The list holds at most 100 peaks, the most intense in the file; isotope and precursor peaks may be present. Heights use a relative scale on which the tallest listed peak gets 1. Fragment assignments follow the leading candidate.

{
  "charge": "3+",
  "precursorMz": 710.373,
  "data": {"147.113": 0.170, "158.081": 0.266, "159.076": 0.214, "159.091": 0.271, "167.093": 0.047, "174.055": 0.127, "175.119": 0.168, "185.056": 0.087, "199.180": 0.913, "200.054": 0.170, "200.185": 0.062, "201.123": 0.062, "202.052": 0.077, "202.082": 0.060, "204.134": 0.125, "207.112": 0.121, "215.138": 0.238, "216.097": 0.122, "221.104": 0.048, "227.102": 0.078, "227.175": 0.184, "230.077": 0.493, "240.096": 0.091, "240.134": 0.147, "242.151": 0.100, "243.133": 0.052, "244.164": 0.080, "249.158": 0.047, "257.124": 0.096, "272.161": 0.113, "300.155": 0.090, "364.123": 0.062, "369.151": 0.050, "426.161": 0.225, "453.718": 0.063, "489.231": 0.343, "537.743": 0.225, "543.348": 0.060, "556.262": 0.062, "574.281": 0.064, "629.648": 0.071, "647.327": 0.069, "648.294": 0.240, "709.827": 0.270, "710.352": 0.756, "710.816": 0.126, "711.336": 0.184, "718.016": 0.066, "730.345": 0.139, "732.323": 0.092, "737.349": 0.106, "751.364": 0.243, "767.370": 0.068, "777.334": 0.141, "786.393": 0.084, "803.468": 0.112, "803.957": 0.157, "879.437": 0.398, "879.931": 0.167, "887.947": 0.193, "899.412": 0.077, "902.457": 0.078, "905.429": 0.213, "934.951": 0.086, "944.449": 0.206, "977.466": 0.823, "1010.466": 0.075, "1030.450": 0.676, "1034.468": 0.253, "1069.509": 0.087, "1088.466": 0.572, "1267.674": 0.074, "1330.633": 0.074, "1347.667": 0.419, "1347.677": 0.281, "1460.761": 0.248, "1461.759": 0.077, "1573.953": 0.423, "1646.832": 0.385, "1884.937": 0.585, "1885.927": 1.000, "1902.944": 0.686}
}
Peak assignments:
147.113 → y1
199.180 → a2
200.185 → a2 isotope
204.134 → y2
227.175 → b2
574.281 → y10^2+
648.294 → y6
777.334 → y7
879.437 → y15-NH3^2+
879.931 → y15-NH3^2+ isotope
887.947 → y15^2+
905.429 → y8
1034.468 → y9
1330.633 → y12-NH3
1347.677 → y12
1460.761 → y13
1461.759 → y13 isotope
1646.832 → y14
1884.937 → y16-H2O
1885.927 → y16-NH3
1902.944 → y16
Peptide matches: {"IIQQE[+57.0215]ISLIEKENSENGK": 0.90}
PTMs: carbamidomethylation on E5 | Bonds covered: 12 of 17 | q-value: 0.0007 | Protein: Dipeptidyl-peptidase (SAMN05444388_103407, A0A1M5LBB3) | Organism: Flavobacterium johnsoniae | Measured neutral mass: 2128.097 Da | Residues the ladder does not order: S7-L8, N13-N16

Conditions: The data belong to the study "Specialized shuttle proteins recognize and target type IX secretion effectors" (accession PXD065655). Sample source (organism): Flavobacterium johnsoniae. Sample details: strain: CJ1827 (streptomycin-resistant derivative of ATCC 17061); material: cell lysate; medium: Casitone Yeast Extract (CYE); extract: anti-GFP co-immunoprecipitation after DSSO cross-linking. The digestion used trypsin. Spectra from Q Exactive Plus. Processing: isotope clusters collapsed and converted to charge 1; other peaks left as measured.